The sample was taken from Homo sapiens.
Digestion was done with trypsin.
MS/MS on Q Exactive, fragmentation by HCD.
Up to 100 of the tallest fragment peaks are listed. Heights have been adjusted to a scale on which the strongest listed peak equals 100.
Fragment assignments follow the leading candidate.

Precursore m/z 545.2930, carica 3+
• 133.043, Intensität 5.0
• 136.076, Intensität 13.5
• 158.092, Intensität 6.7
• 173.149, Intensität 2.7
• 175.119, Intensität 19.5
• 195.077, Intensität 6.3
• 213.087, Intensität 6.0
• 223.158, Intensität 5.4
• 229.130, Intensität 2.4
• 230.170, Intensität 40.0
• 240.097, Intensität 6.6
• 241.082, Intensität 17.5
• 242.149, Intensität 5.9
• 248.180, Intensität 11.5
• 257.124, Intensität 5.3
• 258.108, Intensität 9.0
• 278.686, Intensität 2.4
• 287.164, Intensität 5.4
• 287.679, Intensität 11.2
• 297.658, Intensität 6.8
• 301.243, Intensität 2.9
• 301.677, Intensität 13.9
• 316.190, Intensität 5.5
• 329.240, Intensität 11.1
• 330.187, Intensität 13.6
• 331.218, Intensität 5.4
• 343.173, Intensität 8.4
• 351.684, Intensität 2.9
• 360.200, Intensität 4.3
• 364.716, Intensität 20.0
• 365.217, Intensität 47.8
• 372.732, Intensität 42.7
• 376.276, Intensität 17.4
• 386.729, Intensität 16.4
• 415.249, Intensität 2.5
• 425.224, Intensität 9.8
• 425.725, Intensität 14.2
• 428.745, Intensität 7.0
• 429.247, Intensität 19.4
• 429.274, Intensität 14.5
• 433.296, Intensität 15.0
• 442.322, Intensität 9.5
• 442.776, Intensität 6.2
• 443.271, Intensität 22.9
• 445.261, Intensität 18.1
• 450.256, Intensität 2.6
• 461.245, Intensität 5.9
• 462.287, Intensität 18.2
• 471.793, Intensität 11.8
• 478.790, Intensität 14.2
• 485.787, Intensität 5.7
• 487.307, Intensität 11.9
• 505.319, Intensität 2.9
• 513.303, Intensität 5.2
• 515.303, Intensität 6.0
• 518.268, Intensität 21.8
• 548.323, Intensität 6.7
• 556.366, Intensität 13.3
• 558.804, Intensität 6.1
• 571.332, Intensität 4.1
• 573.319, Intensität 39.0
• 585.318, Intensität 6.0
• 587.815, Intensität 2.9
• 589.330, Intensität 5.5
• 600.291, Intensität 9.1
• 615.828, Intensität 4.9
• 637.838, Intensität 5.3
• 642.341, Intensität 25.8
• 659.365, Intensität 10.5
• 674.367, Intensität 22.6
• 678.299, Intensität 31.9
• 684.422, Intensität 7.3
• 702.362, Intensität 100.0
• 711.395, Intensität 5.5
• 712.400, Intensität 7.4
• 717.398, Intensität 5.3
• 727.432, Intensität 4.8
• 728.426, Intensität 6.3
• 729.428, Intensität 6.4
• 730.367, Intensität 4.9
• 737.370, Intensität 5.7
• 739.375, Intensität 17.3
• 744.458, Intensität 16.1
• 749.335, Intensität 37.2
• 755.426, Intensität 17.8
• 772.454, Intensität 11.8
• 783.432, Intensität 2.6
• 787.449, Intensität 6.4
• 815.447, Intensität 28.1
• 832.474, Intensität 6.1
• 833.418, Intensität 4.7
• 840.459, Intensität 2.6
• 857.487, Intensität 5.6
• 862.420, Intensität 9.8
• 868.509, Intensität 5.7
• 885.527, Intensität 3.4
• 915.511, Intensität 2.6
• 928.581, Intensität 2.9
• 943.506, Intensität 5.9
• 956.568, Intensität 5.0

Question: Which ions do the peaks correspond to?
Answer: 175.119 y1 | 360.200 y3 | 461.245 y4 | 518.268 y5 | 678.299 y6 | 749.335 y7 | 862.420 y8 | 301.677 b3++ | 659.365 b4 | 330.187 b4++ | 772.454 b5 | 386.729 b5++ | 885.527 b6 | 443.271 b6++ | 956.568 b7 | 478.790 b7++ | 558.804 b8++ | 637.838 b10++ | 158.092 y1-NH3 | 229.130 y2-NH3 | 343.173 y3-NH3 | 585.318 b3-NH3 | 642.341 b4-NH3 | 755.426 b5-NH3 | 868.509 b6-NH3 | 744.458 a5 | 928.581 a7 | 133.043 immonium C(cam) | 230.170 intact tag

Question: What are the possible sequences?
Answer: [TMT6plex]-RSEGLLAC[Carbamidomethyl]GTNAR
Confidence: near certain, 99%
Next best: -

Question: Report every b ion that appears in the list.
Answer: b3, b4, b5, b6, b7, b8 and b10.

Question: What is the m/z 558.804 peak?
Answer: It is b8++ at m/z 558.804: the first 8 residues (RSEGLLAC), charge 2+.

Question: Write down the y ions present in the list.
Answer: y1, y3, y4, y5, y6, y7 and y8.

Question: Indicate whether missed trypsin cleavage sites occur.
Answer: 1, C-terminal to R1.